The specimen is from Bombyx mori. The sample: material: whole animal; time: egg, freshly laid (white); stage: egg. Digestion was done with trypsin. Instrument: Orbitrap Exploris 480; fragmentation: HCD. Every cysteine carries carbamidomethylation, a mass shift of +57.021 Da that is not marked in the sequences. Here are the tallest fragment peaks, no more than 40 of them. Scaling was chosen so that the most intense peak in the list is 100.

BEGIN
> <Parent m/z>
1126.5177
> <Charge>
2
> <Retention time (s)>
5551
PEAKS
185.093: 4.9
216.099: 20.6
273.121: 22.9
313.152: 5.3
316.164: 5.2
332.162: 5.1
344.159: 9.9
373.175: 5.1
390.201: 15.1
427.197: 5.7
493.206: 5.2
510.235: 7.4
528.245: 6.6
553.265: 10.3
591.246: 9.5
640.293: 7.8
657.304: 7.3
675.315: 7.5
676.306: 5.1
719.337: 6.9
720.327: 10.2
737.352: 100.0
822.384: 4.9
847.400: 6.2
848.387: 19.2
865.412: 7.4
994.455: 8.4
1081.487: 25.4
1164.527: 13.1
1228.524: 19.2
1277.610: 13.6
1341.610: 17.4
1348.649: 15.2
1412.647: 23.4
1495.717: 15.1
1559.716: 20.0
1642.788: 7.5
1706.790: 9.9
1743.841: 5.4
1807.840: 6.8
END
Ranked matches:
1. SQGATTFFALM(+15.99)SEQPSYNEK (0.99)
Modified residues: oxidation on M11
Formula: C98H146N24O35S
Monoisotopic mass: 2251.0103 Da
Precursor error: +4.7 ppm
Share of listed intensity explained: 94%
Bond coverage: 16 of 19
Protein: Egg-specific protein (693022, Q17219)
Organism: Bombyx mori
Measured neutral mass: 2251.021 Da
Residues the ladder does not order: S1-Q2, N18-K20
Ion assignments:
- y3 +NEK, 390.201
- y4 +Y, 553.265
- y5 +S, 640.293
- y6 +P, 737.352
- y7 +Q, 865.412
- y8 +E, 994.455
- y9 +S, 1081.487
- y10 +M(+15.99), 1228.524
- y11 +L, 1341.610
- y12 +A, 1412.647
- y13 +F, 1559.716
- y14 +F, 1706.790
- y15 +T, 1807.840
- b2 +SQ, 216.099
- b3 +G, 273.121
- b4 +A, 344.159
- y3-NH3, 373.175
- y6-H2O, 719.337
- y6-NH3, 720.327
- y7-H2O, 847.400
- y7-NH3, 848.387
- y10-CH4SO, 1164.527
- y11-CH4SO, 1277.610
- y12-CH4SO, 1348.649
- y13-CH4SO, 1495.717
- y14-CH4SO, 1642.788
- y15-CH4SO, 1743.841
- b5-H2O, 427.197
- b6-H2O, 528.245
- b7-H2O, 675.315
- b8-H2O, 822.384
- a4, 316.164
- int(PS), 185.093
- int(QPS), 313.152
- int(PSYNE), 591.246